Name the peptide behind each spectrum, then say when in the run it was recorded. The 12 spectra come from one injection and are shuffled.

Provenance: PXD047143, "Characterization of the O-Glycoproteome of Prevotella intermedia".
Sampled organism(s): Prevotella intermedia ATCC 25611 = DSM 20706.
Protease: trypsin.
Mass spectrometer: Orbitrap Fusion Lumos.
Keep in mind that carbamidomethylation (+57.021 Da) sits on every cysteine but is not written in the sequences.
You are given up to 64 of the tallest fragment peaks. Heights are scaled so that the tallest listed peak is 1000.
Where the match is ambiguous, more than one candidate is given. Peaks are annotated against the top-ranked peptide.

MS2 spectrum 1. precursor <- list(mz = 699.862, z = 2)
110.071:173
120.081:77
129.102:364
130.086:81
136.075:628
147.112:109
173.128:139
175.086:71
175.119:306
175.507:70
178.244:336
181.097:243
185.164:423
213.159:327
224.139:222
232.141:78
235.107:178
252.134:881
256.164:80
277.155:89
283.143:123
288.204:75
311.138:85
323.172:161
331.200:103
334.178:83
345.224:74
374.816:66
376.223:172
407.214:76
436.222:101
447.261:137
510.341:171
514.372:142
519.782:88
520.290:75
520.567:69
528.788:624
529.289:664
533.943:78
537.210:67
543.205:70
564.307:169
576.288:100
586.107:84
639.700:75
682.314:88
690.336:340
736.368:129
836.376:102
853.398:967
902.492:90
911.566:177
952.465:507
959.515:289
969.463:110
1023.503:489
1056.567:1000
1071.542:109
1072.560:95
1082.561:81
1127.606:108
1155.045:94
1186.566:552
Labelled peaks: {"y1+": 175.119, "y2+": 232.141, "y3+": 345.224, "y5+": 576.288, "y6+": 690.336, "y7+": 853.398, "y8+": 952.465, "y9+": 1023.503, "y10+": 1186.566, "b2+": 213.159, "b3+": 376.223, "b4+": 447.261, "y7-NH3+": 836.376, "a2+": 185.164, "int(YAV)": 334.178, "int(VYNC)": 537.210, "Y immonium": 136.075}
What it could be:
- VLYAVYNCALGR: 99%
Retention time: 40.0 min

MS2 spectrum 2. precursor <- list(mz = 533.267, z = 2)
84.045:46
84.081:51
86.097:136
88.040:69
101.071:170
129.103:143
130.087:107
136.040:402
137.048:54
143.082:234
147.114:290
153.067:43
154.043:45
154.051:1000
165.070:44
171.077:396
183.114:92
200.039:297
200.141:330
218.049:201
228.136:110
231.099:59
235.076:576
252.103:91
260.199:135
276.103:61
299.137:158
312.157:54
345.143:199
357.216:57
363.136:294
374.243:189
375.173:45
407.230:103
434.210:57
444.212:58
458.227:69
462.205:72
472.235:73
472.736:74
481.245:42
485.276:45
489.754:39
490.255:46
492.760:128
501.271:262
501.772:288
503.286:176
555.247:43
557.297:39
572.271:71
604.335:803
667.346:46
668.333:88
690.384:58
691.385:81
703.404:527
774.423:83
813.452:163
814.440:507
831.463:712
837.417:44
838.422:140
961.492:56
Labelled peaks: {"y1+": 147.114, "y2+": 260.199, "y3+": 374.243, "y4+": 503.286, "y5+": 604.335, "y6+": 703.404, "y7+": 831.463, "y8++": 489.754, "b2+": 235.076, "b3+": 363.136, "b4+": 462.205, "y1-H2O+": 129.103, "y1-NH3+": 130.087, "y3-NH3+": 357.216, "y4-H2O+": 485.276, "y7-H2O+": 813.452, "y7-NH3+": 814.440, "y7-H2O++": 407.230, "y8-NH3++": 481.245, "b2-CH4SO+": 171.077, "b3-CH4SO+": 299.137, "a4+": 434.210, "parent-CH4SO++": 501.271, "int(QV-CO)": 200.141, "int(QV)": 228.136, "int(TE)": 231.099, "int(M(ox)Q)": 276.103, "int(TEN)": 345.143, "int(M(ox)QV)": 375.173, "int(VTEN)": 444.212, "int(QVTE)": 458.227, "E-H2O immonium": 84.045, "K-NH3 immonium": 84.081, "L/I immonium": 86.097, "Q immonium": 101.071, "y8++ iso1": 490.255, "parent-CH4SO++ iso1": 501.772}
What it could be:
- SM(ox)QVTENIK: 99%
Retention time: 22.4 min

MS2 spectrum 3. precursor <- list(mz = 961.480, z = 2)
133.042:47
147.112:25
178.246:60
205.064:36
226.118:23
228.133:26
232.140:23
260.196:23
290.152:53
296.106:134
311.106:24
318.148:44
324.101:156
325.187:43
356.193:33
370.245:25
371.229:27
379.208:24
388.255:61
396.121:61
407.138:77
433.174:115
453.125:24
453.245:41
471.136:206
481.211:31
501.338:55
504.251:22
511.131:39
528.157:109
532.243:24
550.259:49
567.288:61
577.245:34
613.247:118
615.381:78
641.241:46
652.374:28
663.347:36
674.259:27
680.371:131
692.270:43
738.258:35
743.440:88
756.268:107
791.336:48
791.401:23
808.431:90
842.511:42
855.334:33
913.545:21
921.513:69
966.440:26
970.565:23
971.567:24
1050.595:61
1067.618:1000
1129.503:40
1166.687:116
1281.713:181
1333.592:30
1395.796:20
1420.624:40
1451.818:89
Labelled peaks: {"y1+": 147.112, "y2+": 260.196, "y3+": 388.255, "y4+": 501.338, "y5+": 615.381, "y6+": 743.440, "y7+": 842.511, "y8+": 913.545, "y9+": 970.565, "y10+": 1067.618, "y11+": 1166.687, "y12+": 1281.713, "y14+": 1451.818, "b2+": 324.101, "b3+": 471.136, "b4+": 528.157, "b5+": 641.241, "b6+": 756.268, "b7+": 855.334, "y3-H2O+": 370.245, "y3-NH3+": 371.229, "y10-NH3+": 1050.595, "b3-CH4SO+": 407.138, "b3-H2O+": 453.125, "b5-CH4SO+": 577.245, "b6-CH4SO+": 692.270, "b6-H2O+": 738.258, "b7-CH4SO+": 791.336, "a1+": 133.042, "a2+": 296.106, "a5+": 613.247, "int(M(ox)G)": 205.064, "int(PGA)": 226.118, "int(VQ)": 228.133, "int(YM(ox))": 311.106, "int(M(ox)GI)": 318.148, "int(VPGA)": 325.187, "int(QNI)": 356.193, "int(M(ox)GID)": 433.174, "int(PGAVQ)": 453.245, "int(YM(ox)GI)": 481.211, "int(PGAVQN)": 567.288, "y9+ iso1": 971.567}
What it could be:
- CYM(ox)GIDVPGAVQNIQLK: 99%
Retention time: 45.3 min

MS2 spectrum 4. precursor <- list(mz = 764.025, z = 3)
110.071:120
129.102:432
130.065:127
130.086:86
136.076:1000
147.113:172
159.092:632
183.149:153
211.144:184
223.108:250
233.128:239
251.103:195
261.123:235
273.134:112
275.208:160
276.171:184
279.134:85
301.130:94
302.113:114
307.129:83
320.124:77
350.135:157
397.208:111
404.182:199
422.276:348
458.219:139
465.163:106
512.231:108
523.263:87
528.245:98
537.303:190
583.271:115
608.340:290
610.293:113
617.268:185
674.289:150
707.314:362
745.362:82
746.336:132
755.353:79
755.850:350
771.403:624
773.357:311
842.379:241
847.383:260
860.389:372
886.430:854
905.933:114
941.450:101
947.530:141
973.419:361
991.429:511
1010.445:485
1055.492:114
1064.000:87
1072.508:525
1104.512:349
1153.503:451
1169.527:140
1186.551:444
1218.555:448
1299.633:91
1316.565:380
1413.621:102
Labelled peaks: {"y1+": 147.113, "y2+": 275.208, "y3+": 422.276, "y4+": 537.303, "y5+": 608.340, "y6+": 771.403, "y7+": 886.430, "y8+": 1072.508, "y9+": 1186.551, "y10+": 1299.633, "y15++": 905.933, "y16++": 941.450, "y19++": 1064.000, "b2+": 251.103, "b6+": 617.268, "b7+": 674.289, "b8+": 773.357, "b9+": 860.389, "b10+": 991.429, "b11+": 1104.512, "b12+": 1218.555, "y1-H2O+": 129.102, "y1-NH3+": 130.086, "y8-NH3+": 1055.492, "y8-NH3++": 528.245, "y9-NH3+": 1169.527, "b3-H2O+": 320.124, "b8-H2O+": 755.353, "b9-H2O+": 842.379, "b10-H2O+": 973.419, "a2+": 223.108, "a8+": 745.362, "int(NW-CO)": 273.134, "int(FK)": 276.171, "int(NW)": 301.130, "int(WD)": 302.113, "int(DYA)": 350.135, "int(DYAD)": 465.163, "H immonium": 110.071, "Y immonium": 136.076, "W immonium": 159.092}
What it could be:
- YSSAAHGVSMLNWDYADFKK: 99%
Retention time: 39.1 min

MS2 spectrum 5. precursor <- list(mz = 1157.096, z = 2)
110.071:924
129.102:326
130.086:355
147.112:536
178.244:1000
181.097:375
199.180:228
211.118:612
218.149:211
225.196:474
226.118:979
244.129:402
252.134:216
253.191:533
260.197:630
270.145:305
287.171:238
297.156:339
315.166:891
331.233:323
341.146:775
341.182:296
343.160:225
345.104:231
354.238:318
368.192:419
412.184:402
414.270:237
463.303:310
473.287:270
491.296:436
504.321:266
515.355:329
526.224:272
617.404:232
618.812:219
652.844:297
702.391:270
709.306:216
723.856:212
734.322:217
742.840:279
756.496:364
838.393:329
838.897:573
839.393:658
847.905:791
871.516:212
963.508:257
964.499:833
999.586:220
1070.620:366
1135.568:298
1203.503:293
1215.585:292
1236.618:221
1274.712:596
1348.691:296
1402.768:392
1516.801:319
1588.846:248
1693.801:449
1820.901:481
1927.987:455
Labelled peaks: {"y1+": 147.112, "y2+": 218.149, "y3+": 331.233, "y5+": 515.355, "y7+": 756.496, "y8+": 871.516, "y9+": 999.586, "y10+": 1070.620, "y12+": 1274.712, "y14+": 1402.768, "y15+": 1516.801, "y19+": 1927.987, "y19++": 964.499, "b3+": 244.129, "b4+": 315.166, "y1-H2O+": 129.102, "y1-NH3+": 130.086, "b3-H2O+": 226.118, "b4-H2O+": 297.156, "b5-H2O+": 368.192, "b8-NH3+": 709.306, "a4+": 287.171, "int(PQD)": 341.146, "int(APQD)": 412.184, "int(PQDAN)": 526.224}
What it could be:
- ATAAAPQDANGAGFAQDLQALLAK: 99%
Retention time: 53.8 min

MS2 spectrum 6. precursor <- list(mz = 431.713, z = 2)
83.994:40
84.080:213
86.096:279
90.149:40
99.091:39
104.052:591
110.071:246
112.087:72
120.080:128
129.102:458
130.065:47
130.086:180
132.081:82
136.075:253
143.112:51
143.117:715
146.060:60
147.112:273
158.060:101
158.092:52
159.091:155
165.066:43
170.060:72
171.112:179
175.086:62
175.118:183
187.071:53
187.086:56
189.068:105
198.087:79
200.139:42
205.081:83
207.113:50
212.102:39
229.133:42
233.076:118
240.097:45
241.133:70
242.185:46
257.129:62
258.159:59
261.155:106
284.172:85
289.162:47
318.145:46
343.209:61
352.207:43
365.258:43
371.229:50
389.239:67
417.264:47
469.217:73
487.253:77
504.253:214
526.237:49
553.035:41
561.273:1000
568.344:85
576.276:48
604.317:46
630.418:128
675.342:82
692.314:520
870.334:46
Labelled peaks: {"y1+": 175.118, "y2+": 289.162, "y5+": 504.253, "y6+": 561.273, "y7+": 692.314, "b2+": 171.112, "y1-NH3+": 158.092, "a2+": 143.117, "int(MG)": 189.068, "L/I immonium": 86.096, "M immonium": 104.052, "R-NH3 immonium": 112.087}
What it could be:
- GIMGAGSNR: 98%
Retention time: 22.3 min

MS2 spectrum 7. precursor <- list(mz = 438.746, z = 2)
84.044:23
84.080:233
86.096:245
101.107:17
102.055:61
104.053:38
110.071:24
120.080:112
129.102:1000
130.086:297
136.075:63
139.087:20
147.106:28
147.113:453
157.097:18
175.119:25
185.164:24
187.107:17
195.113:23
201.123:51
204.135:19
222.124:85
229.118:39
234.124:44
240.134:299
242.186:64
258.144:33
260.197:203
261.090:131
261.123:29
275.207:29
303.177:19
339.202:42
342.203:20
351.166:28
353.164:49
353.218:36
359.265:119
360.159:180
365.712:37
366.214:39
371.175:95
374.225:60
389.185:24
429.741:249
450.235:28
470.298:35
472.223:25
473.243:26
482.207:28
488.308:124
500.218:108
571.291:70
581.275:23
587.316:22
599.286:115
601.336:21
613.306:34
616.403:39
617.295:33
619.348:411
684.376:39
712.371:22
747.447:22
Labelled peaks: {"y1+": 147.113, "y2+": 260.197, "y3+": 359.265, "y4+": 488.308, "y5+": 619.348, "y6+": 747.447, "y6++": 374.225, "b2+": 258.144, "b3+": 389.185, "b5+": 617.295, "y1-H2O+": 129.102, "y1-NH3+": 130.086, "y2-H2O+": 242.186, "y4-H2O+": 470.298, "y5-H2O+": 601.336, "y6-NH3++": 365.712, "b2-H2O+": 240.134, "b3-H2O+": 371.175, "b4-H2O+": 500.218, "b5-H2O+": 599.286, "b6-H2O+": 712.371, "a1+": 102.055, "parent-H2O++": 429.741, "int(EV-CO)": 201.123, "int(EV)": 229.118, "int(ME)": 261.090, "int(EVL)": 342.203, "int(MEV)": 360.159, "int(MEVL)": 473.243, "E-H2O immonium": 84.044, "K-NH3 immonium": 84.080, "L/I immonium": 86.096, "K immonium": 101.107, "M immonium": 104.053}
What it could be:
- EKMEVLK: 99%
Retention time: 22.6 min

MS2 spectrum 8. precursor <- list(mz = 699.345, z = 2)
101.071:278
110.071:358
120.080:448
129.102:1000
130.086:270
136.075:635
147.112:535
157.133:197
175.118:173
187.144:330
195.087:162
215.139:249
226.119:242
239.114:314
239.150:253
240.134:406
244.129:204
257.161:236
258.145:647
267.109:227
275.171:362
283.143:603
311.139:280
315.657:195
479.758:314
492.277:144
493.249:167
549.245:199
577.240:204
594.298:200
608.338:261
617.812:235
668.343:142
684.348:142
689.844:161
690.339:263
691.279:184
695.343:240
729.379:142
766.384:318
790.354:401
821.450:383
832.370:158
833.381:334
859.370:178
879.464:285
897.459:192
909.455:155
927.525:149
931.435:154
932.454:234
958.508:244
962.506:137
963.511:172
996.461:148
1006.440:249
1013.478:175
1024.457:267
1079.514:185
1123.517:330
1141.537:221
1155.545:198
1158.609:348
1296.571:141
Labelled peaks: {"y1+": 147.112, "y2+": 275.171, "y5+": 608.338, "y7+": 821.450, "y8+": 958.508, "y8++": 479.758, "y10++": 617.812, "b2+": 311.139, "b4+": 577.240, "b5+": 691.279, "b6+": 790.354, "b8+": 1024.457, "b9+": 1123.517, "y1-H2O+": 129.102, "y1-NH3+": 130.086, "y2-H2O+": 257.161, "y2-NH3+": 258.145, "b7-H2O+": 859.370, "b8-H2O+": 1006.440, "a2+": 283.143, "a4+": 549.245, "a8+": 996.461, "parent-H2O++": 690.339, "int(EH-CO)": 239.114, "int(EH)": 267.109, "Q immonium": 101.071, "H immonium": 110.071, "F immonium": 120.080, "Y immonium": 136.075}
What it could be:
- YFEHNVSFVQK: 99%
Retention time: 30.3 min

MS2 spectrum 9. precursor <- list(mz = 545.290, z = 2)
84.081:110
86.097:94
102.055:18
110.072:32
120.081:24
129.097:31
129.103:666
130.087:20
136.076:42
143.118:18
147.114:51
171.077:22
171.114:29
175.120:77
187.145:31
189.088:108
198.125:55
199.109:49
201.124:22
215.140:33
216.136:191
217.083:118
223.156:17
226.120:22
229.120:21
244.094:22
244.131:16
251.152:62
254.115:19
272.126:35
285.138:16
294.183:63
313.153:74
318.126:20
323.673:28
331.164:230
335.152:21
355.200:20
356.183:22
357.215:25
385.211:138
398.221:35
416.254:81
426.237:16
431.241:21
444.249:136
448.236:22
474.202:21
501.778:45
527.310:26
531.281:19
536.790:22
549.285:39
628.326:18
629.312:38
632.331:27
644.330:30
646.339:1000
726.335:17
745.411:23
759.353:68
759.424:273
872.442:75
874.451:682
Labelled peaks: {"y1+": 175.120, "y2+": 335.152, "y3+": 448.236, "y4+": 549.285, "y5+": 646.339, "y5++": 323.673, "y6+": 759.424, "y7+": 874.451, "y8++": 501.778, "b2+": 216.136, "b3+": 331.164, "b4+": 444.249, "y2-NH3+": 318.126, "y5-H2O+": 628.326, "y5-NH3+": 629.312, "b2-H2O+": 198.125, "b2-NH3+": 199.109, "b3-H2O+": 313.153, "b4-H2O+": 426.237, "a4+": 416.254, "int(TL-CO)": 187.145, "int(DL-CO)": 201.124, "int(TL)": 215.140, "int(DL)": 229.120, "int(KD)": 244.131, "int(KDL)": 357.215, "K-NH3 immonium": 84.081, "L/I immonium": 86.097}
What it could be:
- SKDLPTLCR: 99%
Retention time: 25.2 min

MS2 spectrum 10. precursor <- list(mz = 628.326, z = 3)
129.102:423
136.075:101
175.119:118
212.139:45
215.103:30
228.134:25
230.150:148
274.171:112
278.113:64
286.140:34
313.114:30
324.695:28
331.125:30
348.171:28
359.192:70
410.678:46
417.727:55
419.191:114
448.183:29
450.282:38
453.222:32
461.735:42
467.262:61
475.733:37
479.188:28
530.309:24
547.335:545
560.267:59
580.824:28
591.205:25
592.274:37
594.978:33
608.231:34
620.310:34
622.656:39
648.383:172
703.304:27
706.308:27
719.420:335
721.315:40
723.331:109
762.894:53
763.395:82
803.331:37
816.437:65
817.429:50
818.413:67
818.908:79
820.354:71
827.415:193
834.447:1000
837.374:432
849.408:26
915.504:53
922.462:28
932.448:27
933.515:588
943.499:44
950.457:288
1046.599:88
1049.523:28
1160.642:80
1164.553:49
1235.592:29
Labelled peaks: {"y1+": 175.119, "y3+": 450.282, "y4+": 547.335, "y4++": 274.171, "y5+": 648.383, "y5++": 324.695, "y6+": 719.420, "y7+": 834.447, "y7++": 417.727, "y8+": 933.515, "y8++": 467.262, "y9+": 1046.599, "y10+": 1160.642, "y10++": 580.824, "y13++": 762.894, "y14++": 827.415, "b2+": 230.150, "b3+": 359.192, "b5+": 560.267, "b6+": 723.331, "b7+": 837.374, "b7++": 419.191, "b8+": 950.457, "b8++": 475.733, "b9+": 1049.523, "b10+": 1164.553, "b11+": 1235.592, "y4-NH3+": 530.309, "y7-H2O+": 816.437, "y8-H2O+": 915.504, "y14-H2O++": 818.413, "y14-NH3++": 818.908, "b2-H2O+": 212.139, "b4-NH3++": 215.103, "b6-NH3+": 706.308, "b7-NH3+": 820.354, "b7-NH3++": 410.678, "b8-H2O+": 932.448, "a8+": 922.462, "parent-NH3+++": 622.656, "int(NI)": 228.134, "int(NY)": 278.113, "int(VDA)": 286.140, "int(ESN-H2O)": 313.114, "int(ESN)": 331.125, "int(SNYN)": 479.188, "Y immonium": 136.075, "y13++ iso1": 763.395}
What it could be:
- TKESNYNIVDATPFKR: 99%
Retention time: 30.9 min

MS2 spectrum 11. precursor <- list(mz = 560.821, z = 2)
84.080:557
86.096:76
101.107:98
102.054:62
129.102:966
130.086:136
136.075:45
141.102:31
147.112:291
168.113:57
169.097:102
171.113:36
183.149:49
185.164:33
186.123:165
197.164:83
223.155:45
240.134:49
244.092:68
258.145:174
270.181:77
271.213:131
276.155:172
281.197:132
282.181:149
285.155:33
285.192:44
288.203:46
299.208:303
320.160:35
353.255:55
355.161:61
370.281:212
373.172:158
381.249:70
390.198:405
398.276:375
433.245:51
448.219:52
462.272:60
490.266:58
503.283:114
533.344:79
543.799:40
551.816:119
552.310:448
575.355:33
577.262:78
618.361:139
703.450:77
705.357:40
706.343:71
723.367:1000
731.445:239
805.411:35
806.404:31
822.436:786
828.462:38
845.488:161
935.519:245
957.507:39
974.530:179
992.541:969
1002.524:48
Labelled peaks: {"y1+": 147.112, "y2+": 276.155, "y3+": 390.198, "y4+": 503.283, "y6+": 723.367, "y7+": 822.436, "y8+": 935.519, "y9+": 992.541, "b2+": 186.123, "b3+": 299.208, "b4+": 398.276, "b6+": 618.361, "b7+": 731.445, "b8+": 845.488, "b9+": 974.530, "y1-H2O+": 129.102, "y1-NH3+": 130.086, "y2-H2O+": 258.145, "y3-NH3+": 373.172, "y6-H2O+": 705.357, "y6-NH3+": 706.343, "y7-NH3+": 805.411, "b2-H2O+": 168.113, "b2-NH3+": 169.097, "b3-H2O+": 281.197, "b3-NH3+": 282.181, "b4-NH3+": 381.249, "b8-NH3+": 828.462, "b9-NH3+": 957.507, "a1+": 101.107, "a3+": 271.213, "a4+": 370.281, "a7+": 703.450, "parent-H2O++": 551.816, "parent-NH3++": 552.310, "int(GI)": 171.113, "int(NE)": 244.092, "int(GIV)": 270.181, "int(GIN)": 285.155, "int(VYG)": 320.160, "int(GIVY)": 433.245, "int(YGIN)": 448.219, "K-NH3 immonium": 84.080, "L/I immonium": 86.096, "E immonium": 102.054, "Y immonium": 136.075}
What it could be:
- KGIVYGINEK: 99%
Retention time: 25.6 min

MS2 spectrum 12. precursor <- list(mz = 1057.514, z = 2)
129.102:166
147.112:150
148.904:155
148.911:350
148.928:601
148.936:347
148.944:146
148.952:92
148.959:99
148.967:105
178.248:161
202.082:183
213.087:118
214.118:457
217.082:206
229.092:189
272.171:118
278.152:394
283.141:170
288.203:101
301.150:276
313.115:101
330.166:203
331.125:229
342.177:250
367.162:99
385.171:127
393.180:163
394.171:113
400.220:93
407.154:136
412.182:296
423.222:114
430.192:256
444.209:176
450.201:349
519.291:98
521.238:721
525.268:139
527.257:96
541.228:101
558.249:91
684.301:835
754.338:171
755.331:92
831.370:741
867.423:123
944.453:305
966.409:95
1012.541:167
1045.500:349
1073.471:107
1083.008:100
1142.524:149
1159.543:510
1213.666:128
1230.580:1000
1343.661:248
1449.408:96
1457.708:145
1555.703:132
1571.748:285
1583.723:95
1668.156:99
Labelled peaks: {"y1+": 147.112, "y2+": 278.152, "y3+": 393.180, "y4+": 450.201, "y5+": 521.238, "y6+": 684.301, "y7+": 831.370, "y8+": 944.453, "y9+": 1045.500, "y10+": 1159.543, "y11+": 1230.580, "y12+": 1343.661, "y13+": 1457.708, "y14+": 1571.748, "b2+": 214.118, "b3+": 301.150, "b4+": 430.192, "y1-H2O+": 129.102, "y10-NH3+": 1142.524, "b3-H2O+": 283.141, "b4-H2O+": 412.182, "b5-H2O+": 525.268, "b7-NH3+": 754.338, "b8-NH3+": 867.423, "int(NS)": 202.082, "int(SE)": 217.082, "int(NN)": 229.092, "int(NSE-H2O)": 313.115, "int(SEI)": 330.166, "int(NSE)": 331.125, "int(INN)": 342.177, "int(IANT)": 400.220, "int(YAGD)": 407.154, "int(NSEI)": 444.209}
What it could be:
- VNSEINNIANTLFYAGDMK: 99%
Retention time: 53.2 min